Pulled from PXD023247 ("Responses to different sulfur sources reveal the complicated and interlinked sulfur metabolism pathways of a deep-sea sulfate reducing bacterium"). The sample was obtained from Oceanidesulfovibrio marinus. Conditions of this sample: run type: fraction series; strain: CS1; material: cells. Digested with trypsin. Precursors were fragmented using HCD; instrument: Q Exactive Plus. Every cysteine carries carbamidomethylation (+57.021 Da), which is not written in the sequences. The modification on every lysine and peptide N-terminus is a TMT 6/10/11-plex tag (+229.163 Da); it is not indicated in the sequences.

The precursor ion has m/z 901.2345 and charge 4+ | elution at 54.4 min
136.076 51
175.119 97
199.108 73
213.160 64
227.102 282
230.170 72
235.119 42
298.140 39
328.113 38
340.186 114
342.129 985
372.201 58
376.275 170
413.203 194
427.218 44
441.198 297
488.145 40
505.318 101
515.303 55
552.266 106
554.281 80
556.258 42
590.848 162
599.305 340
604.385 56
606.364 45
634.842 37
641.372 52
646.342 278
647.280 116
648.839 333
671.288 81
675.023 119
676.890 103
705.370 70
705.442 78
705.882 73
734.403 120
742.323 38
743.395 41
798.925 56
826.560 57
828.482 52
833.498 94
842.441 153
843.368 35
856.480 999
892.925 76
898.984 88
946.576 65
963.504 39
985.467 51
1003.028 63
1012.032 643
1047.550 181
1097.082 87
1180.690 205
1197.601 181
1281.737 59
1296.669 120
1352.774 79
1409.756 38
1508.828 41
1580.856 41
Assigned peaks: 376.275 -> y_1; 505.318 -> y_2; 604.385 -> y_3; 833.498 -> y_5; 946.576 -> y_6; 1180.690 -> y_8; 590.848 -> y_8++; 1281.737 -> y_9; 641.372 -> y_9++; 1352.774 -> y_10; 676.890 -> y_10++; 734.403 -> y_11++; 798.925 -> y_12++; 842.441 -> y_13++; 898.984 -> y_14++; 963.504 -> y_15++; 1012.032 -> y_16++; 675.023 -> y_16+++; 1047.550 -> y_17++; 1097.082 -> y_18++; 515.303 -> b_3; 646.342 -> b_4; 743.395 -> b_5; 856.480 -> b_6; 1197.601 -> b_9; 1296.669 -> b_10; 1409.756 -> b_11; 1508.828 -> b_12; 1003.028 -> y_16-H2O++; 828.482 -> a_6; 199.108 -> TP internal; 213.160 -> VI internal; 227.102 -> PE internal; 235.119 -> PH internal; 298.140 -> APE internal; 340.186 -> LPE internal; 342.129 -> PED internal; 427.218 -> PELS internal; 441.198 -> PEDV internal; 552.266 -> PLPED internal; 554.281 -> PEDVI internal; 556.258 -> PELSE internal; 671.288 -> PELSEN[+0.9840] internal; 230.170 -> tag ion
Peptide matches:
#1 GVEMPLPEDVIVAPELSEN[+0.9840]ATPHLQTVEK: near certain
Modified residues: deamidation on N19 | Molecular formula: C154[13C]8H263N35[15N]2O52S | Calculated monoisotopic mass: 3600.9003 Da | Share of listed intensity explained: 78% | Bond coverage: 22 of 28 | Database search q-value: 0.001 | Taxon: Oceanidesulfovibrio marinus